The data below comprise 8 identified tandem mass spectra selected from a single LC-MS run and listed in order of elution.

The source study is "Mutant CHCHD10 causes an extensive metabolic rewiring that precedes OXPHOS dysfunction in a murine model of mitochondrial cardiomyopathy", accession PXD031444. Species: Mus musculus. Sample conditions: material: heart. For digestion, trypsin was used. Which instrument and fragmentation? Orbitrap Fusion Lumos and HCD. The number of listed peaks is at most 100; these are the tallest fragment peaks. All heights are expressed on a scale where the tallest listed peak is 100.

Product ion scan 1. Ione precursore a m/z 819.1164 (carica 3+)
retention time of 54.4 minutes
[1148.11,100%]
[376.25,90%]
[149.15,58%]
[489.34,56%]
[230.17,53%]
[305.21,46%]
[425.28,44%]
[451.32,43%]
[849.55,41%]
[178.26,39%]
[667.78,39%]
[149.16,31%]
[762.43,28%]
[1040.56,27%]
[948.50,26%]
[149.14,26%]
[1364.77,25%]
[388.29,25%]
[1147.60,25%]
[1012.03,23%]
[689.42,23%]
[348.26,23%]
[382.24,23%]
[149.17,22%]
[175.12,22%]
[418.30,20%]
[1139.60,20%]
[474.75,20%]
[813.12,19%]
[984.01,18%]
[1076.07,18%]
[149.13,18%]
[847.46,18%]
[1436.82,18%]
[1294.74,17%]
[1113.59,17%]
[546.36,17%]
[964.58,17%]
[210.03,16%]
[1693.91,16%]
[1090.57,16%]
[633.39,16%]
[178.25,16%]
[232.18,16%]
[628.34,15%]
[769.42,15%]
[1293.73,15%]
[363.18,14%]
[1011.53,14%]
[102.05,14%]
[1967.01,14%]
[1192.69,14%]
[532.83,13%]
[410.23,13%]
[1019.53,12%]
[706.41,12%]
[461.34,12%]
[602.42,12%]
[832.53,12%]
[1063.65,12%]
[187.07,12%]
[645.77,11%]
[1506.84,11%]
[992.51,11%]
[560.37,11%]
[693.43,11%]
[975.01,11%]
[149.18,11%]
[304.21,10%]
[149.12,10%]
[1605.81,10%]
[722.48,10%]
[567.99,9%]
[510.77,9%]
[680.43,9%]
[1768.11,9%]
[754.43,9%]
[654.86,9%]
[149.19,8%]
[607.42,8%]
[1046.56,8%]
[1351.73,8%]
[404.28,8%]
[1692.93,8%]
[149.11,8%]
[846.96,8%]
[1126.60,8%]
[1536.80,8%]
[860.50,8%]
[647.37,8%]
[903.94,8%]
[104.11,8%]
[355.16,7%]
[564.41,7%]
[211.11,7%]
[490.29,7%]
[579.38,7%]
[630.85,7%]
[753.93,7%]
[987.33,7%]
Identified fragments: 102.05: immonium E, 304.21: y2++, 305.21: intact tag, 348.26: a1, 376.25: b1, 425.28: y4++, 451.32: y1, 461.34: a2, 489.34: b2, 546.36: b3, 607.42: y2, 633.39: b4, 647.37: y8++, 753.93: y11++, 754.43: y11++ M+1, 762.43: b5, 813.12: p-NH3+++, 832.53: y4-NH3, 846.96: y13++, 847.46: y13++ M+1, 849.55: y4, 948.50: b7, 964.58: y5, 1019.53: b8, 1063.65: y6, 1090.57: b9, 1192.69: y7, 1293.73: y8, 1294.74: y8 M+1, 1364.77: y9, 1506.84: y11, 1605.81: b14, 1692.93: y13
Leading candidate: (tmtpro)-ALGSEGEAAATEVDLERK(tmtpro) via the M+1 peak
Conf.: firm
Backbone bonds with an ion: 15 of 17
Source protein: STE20-like serine/threonine-protein kinase (Slk, O54988)
Residues: 663-680

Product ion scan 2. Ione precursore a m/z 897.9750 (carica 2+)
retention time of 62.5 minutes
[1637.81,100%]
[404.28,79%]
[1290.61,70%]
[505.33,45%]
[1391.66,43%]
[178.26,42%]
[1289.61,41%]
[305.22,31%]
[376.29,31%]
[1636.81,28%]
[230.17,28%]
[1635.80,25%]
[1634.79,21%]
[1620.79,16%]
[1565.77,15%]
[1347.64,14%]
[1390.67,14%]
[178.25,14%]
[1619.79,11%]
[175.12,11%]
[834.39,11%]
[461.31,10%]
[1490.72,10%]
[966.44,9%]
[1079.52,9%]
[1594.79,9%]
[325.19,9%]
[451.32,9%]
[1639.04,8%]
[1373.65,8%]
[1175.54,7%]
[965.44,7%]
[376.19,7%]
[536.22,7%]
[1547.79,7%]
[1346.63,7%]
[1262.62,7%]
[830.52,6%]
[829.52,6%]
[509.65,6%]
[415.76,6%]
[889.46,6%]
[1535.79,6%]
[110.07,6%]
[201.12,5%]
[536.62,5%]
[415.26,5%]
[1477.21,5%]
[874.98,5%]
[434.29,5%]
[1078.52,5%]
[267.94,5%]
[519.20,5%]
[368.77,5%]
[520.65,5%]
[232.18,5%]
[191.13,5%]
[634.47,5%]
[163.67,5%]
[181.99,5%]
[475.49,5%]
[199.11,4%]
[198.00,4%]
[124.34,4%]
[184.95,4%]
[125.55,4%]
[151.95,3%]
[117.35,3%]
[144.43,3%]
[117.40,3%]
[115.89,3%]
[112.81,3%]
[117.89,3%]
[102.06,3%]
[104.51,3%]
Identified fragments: 175.12: y1, 305.22: intact tag, 325.19: PNL internal, 376.19: y4, 376.29: a1, 404.28: b1, 505.33: b2, 519.20: y5-NH3, 536.22: y5, 829.52: b5, 830.52: b5 M+1, 834.39: y8, 965.44: y9, 966.44: y9 M+1, 1078.52: y10, 1079.52: y10 M+1, 1175.54: y11-NH3, 1289.61: y12, 1290.61: y12 M+1, 1390.67: y13, 1391.66: y13 M+1
Leading candidate: (tmtpro)-VTPNLMGQLC(cam)GSGR via the M+1 peak
Conf.: firm
Backbone bonds with an ion: 8 of 13

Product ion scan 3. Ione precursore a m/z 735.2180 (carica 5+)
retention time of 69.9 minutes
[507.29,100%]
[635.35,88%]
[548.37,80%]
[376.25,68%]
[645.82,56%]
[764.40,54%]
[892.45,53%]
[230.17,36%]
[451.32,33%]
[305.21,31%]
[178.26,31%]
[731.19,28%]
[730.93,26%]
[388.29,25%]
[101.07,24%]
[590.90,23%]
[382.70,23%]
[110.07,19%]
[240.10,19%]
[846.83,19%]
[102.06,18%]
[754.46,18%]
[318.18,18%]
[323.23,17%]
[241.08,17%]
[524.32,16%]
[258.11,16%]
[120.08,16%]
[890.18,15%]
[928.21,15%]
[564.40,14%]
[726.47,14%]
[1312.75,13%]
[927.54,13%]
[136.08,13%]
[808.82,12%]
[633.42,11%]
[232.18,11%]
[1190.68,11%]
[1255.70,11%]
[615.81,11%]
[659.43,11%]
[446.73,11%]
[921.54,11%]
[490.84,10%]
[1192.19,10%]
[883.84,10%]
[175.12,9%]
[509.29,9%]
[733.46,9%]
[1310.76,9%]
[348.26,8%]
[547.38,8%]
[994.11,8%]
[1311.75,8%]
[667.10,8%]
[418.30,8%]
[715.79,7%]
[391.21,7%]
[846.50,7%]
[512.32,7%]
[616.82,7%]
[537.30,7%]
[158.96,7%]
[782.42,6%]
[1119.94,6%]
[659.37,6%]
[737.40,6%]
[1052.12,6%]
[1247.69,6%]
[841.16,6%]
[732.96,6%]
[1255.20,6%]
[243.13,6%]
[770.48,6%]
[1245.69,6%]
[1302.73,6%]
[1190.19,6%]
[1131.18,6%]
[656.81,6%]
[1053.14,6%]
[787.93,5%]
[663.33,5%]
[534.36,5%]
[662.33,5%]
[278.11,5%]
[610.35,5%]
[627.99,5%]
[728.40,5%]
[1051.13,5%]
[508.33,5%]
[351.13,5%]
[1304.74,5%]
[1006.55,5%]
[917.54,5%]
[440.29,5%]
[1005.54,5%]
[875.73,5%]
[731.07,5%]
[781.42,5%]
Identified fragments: 101.07: immonium Q, 102.06: immonium E, 110.07: immonium H, 120.08: immonium F, 136.08: immonium Y, 305.21: intact tag, 348.26: a1, 376.25: b1, 451.32: y1, 490.84: y3++, 507.29: b2, 547.38: y4++, 548.37: y2, 590.90: y5++, 635.35: b3, 659.43: y6++, 715.79: y10+++, 732.96: y7++, 733.46: y7++ M+1, 764.40: b4, 770.48: HSLK(tmtpro) internal, 846.50: y13+++, 846.83: y13+++ M+1, 892.45: b5, 1005.54: b6, 1006.55: b6 M+1
Leading candidate: (tmtpro)-AMQEQLENYDFTK(tmtpro)FHSLK(tmtpro)PK(tmtpro) via the M+1 peak
Conf.: good
Backbone bonds with an ion: 15 of 19
Source protein: EH domain-containing protein 4 (Ehd4, Q9EQP2)
Residues: 361-380

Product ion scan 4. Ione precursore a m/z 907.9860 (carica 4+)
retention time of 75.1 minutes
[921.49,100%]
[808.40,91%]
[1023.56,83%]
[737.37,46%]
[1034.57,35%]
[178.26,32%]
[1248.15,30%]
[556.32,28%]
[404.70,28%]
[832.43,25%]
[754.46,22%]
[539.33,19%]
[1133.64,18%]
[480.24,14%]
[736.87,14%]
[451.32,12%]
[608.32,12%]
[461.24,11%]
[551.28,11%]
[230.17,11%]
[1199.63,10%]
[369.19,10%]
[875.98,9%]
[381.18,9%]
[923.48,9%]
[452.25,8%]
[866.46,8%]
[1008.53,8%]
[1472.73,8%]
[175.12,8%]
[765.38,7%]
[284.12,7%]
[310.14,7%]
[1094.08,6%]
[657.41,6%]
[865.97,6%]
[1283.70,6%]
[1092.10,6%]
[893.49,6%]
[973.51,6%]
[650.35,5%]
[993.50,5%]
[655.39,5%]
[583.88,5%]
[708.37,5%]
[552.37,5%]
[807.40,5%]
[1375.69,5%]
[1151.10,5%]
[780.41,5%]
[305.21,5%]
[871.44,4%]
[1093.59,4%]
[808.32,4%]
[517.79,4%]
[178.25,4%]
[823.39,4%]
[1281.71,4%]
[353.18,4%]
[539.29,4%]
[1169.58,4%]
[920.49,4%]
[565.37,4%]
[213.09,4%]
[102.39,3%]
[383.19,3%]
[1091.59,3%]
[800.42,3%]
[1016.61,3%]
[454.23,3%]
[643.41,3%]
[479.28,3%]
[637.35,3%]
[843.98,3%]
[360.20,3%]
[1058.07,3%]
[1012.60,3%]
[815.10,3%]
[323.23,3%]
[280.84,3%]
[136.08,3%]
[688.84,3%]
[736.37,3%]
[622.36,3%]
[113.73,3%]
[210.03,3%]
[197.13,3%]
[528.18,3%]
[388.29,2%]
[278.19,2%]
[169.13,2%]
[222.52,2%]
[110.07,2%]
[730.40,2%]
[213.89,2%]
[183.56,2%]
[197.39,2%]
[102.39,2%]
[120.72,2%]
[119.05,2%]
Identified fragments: 169.13: VP-CO internal, 175.12: y1, 197.13: VP internal, 213.09: PD internal, 284.12: PDA internal, 305.21: intact tag, 310.14: PPD internal, 360.20: y3, 381.18: PPDA internal, 383.19: PDAV internal, 454.23: PDAVA internal, 479.28: b2, 480.24: PPDAV internal, 539.29: y5-NH3, 551.28: PPDAVA internal, 556.32: y5, 608.32: b3, 655.39: y6, 708.37: DC(cam)K(tmtpro) internal, 737.37: b4, 754.46: y7, 780.41: a5, 808.40: b5, 823.39: DC(cam)K(tmtpro)D internal, 832.43: y21+++, 865.97: y13++, 866.46: y13++ M+1, 893.49: a6, 921.49: b6, 923.48: y14++, 1008.53: y16++, 1023.56: y10, 1034.57: b7, 1058.07: y17++, 1093.59: y18++, 1094.08: y18++ M+1, 1133.64: b8, 1151.10: y19++, 1199.63: y20++, 1248.15: y21++
Leading candidate: (tmtpro)-SSEEALIVPPDAVAVDC(cam)K(tmtpro)DPGDVVPVGQR via the M+1 peak
Conf.: firm
Backbone bonds with an ion: 20 of 28
Source protein: Integral membrane protein 2B (Itm2b, O89051)
Residues: 22-50

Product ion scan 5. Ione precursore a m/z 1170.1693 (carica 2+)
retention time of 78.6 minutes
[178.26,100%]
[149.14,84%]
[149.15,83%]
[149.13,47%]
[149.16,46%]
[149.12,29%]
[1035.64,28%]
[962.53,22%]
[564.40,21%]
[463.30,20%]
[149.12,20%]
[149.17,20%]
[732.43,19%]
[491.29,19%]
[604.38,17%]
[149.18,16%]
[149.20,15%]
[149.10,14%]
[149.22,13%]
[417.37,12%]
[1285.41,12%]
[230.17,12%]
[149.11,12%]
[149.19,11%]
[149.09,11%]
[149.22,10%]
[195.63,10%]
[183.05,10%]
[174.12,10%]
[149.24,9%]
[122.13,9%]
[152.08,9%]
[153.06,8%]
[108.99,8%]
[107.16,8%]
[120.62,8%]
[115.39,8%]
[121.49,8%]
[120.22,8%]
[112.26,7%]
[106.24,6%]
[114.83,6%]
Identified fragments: 463.30: a1, 491.29: b1, 564.40: y2, 604.38: b2, 732.43: b3, 962.53: b5, 1035.64: y7
Leading candidate: (tmtpro)-WLQTEVQNPSVTSK(tmtpro)I via the M+1 peak
Conf.: good
Backbone bonds with an ion: 6 of 14
Source protein: Bifunctional epoxide hydrolase 2 (Ephx2, P34914)
Residues: 540-554

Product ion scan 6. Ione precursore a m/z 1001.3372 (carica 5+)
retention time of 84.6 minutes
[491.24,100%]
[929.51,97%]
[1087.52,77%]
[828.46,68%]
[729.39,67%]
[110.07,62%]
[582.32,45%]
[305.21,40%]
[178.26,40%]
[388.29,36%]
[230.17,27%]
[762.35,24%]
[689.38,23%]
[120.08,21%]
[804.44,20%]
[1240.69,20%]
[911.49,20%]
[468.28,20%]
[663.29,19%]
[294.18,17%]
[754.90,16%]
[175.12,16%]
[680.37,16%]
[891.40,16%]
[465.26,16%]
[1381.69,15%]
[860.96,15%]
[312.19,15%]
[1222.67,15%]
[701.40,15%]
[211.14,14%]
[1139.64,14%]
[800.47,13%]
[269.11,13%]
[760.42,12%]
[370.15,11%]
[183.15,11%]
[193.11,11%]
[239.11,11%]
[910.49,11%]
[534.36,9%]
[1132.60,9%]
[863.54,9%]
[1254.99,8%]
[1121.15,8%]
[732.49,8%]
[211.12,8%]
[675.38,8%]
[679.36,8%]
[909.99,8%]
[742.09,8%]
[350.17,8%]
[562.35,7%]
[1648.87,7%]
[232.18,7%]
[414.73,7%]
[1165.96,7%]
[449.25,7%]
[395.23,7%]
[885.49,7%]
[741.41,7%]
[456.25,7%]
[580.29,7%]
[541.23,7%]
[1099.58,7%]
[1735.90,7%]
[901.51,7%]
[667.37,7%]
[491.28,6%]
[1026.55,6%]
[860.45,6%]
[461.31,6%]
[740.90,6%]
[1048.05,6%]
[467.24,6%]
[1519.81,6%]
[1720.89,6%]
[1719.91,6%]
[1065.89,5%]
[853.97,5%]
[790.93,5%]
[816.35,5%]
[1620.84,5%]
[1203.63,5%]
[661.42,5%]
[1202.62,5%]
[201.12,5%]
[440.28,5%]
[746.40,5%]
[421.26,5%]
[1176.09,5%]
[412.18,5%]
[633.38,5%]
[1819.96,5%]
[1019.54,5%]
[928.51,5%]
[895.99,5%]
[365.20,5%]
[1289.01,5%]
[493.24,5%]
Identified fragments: 110.07: immonium H, 120.08: immonium F, 175.12: y1, 183.15: PL-CO internal, 201.12: VT internal, 211.12: TH-CO internal, 211.14: PL internal, 239.11: TH internal, 269.11: HM internal, 294.18: TPL-H2O internal, 305.21: intact tag, 312.19: TPL internal, 370.15: THM internal, 412.18: PEGQ internal, 440.28: a1, 449.25: PLTH internal, 467.24: HMVV internal, 468.28: b1, 491.24: y4, 534.36: TK(tmtpro) internal, 541.23: PEGQE internal, 562.35: EK(tmtpro) internal, 580.29: PLTHM internal, 582.32: b2, 663.29: y6, 679.36: PLTHMV internal, 680.37: b9-H2O++, 689.38: b9++, 701.40: a3, 729.39: b3, 732.49: VVTK(tmtpro) internal, 754.90: b10++, 760.42: y11++, 762.35: y7, 800.47: a4, 804.44: b11++, 828.46: b4, 853.97: b12++, 860.45: y13++, 860.96: y13++ M+1, 891.40: y8, 895.99: b13-NH3++, 901.51: a5, 909.99: y14++, 910.49: y14++ M+1, 911.49: b5-H2O, 929.51: b5, 1026.55: b6, 1087.52: y10, 1139.64: b7, 1222.67: b8-H2O, 1240.69: b8, 1381.69: y22++, 1519.81: y11, 1648.87: y12, 1719.91: y13
Leading candidate: (tmtpro)-YNFVTPLTHMVVTK(tmtpro)PEGQEQFQVAEK(tmtpro)PVEVGDGMQR via the M+1 peak
Conf.: firm
Backbone bonds with an ion: 23 of 35
Source protein: Inter alpha-trypsin inhibitor, heavy chain 4 (Itih4, A6X935)
Residues: 582-617

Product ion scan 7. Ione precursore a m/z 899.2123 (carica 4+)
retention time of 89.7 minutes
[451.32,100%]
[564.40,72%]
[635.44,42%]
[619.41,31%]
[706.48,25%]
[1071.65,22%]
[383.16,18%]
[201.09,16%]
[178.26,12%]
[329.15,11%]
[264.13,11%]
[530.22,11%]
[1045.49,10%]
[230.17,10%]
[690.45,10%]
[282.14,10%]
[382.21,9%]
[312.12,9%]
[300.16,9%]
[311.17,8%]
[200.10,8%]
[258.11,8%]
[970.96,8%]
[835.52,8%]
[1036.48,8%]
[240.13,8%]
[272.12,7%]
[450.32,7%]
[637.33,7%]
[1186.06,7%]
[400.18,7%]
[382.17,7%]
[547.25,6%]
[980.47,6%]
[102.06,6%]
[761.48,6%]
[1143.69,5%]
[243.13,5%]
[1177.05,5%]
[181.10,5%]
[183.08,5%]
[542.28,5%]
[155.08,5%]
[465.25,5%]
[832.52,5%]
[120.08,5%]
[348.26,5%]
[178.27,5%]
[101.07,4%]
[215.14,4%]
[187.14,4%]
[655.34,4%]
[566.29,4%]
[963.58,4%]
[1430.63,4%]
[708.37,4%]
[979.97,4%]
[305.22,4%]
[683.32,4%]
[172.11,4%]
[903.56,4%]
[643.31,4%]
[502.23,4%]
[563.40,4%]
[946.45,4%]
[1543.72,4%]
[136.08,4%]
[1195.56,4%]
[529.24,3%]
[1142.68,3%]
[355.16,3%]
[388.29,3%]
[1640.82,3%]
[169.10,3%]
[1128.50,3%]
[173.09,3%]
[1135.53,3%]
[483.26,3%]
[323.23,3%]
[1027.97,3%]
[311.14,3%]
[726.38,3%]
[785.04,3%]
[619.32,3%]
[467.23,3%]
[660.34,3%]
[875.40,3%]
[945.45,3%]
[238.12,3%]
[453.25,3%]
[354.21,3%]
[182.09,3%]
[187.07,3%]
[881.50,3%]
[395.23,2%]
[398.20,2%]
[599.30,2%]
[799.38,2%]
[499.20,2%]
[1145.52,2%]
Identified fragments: 101.07: a1, 102.06: immonium E, 120.08: immonium F, 136.08: immonium Y, 172.11: a2, 173.09: AE-CO internal, 182.09: b2-H2O, 183.08: b2-NH3, 187.07: EG internal, 187.14: TL-CO internal, 200.10: b2, 201.09: AE internal, 215.14: TL internal, 243.13: LE internal, 258.11: QE internal, 272.12: AEA internal, 282.14: PTT-H2O internal, 300.16: PTT internal, 305.22: intact tag, 311.14: b3-H2O, 312.12: b3-NH3, 329.15: b3, 382.17: b4-H2O, 383.16: b4-NH3, 400.18: b4, 451.32: y1, 499.20: HTEM internal, 529.24: b5-H2O, 530.22: b5-NH3, 542.28: PTTLE internal, 547.25: b5, 564.40: y2, 599.30: PTTLEG internal, 635.44: y3, 643.31: b6-NH3, 660.34: b6, 706.48: y4, 835.52: y5, 963.58: y7, 970.96: b17-H2O++, 979.97: b17++, 980.47: b17++ M+1, 1036.48: b18-H2O++, 1045.49: b18++, 1128.50: b10-NH3, 1135.53: b20-H2O++, 1145.52: b10, 1186.06: b21-H2O++
Leading candidate: QAEAFLNNQEYVLAHTEMPTTLEGAEAAIK(tmtpro)
Conf.: good
Error: +4.4 ppm
Backbone bonds with an ion: 14 of 29
Source protein: Spectrin beta chain, non-erythrocytic 1 (Sptbn1, Q62261)
Residues: 1180-1209

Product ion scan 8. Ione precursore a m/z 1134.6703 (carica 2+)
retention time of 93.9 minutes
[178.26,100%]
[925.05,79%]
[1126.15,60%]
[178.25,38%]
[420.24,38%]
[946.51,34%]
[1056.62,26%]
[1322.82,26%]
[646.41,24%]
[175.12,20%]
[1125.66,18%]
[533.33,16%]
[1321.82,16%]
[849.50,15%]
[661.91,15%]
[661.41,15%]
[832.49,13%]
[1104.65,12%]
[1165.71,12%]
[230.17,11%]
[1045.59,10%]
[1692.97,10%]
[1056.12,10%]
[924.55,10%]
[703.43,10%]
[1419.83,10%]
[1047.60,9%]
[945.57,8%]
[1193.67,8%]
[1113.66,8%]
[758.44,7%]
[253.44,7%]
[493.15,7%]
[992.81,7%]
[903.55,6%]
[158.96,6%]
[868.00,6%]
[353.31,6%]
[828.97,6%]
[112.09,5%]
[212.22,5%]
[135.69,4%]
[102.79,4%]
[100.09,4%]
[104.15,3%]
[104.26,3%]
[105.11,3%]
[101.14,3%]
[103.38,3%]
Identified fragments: 112.09: immonium R-NH3, 175.12: y1, 420.24: b1, 533.33: b2, 646.41: b3, 661.41: y12++, 661.91: y12++ M+1, 703.43: b4, 832.49: y8-NH3, 849.50: y8, 868.00: y16++, 924.55: y17++, 925.05: y17++ M+1, 945.57: y9-NH3, 946.51: b6, 1045.59: b7, 1125.66: p-NH3++, 1126.15: p-NH3++ M+1, 1321.82: y12, 1322.82: y12 M+1, 1419.83: y13-NH3
Leading candidate: (tmtpro)-DLLGQDVFLIGPPGPLRR via the M+1 peak
Conf.: good
Backbone bonds with an ion: 8 of 17
Source protein: von Willebrand factor A domain-containing protein 8 (Vwa8, Q8CC88)
Residues: 99-116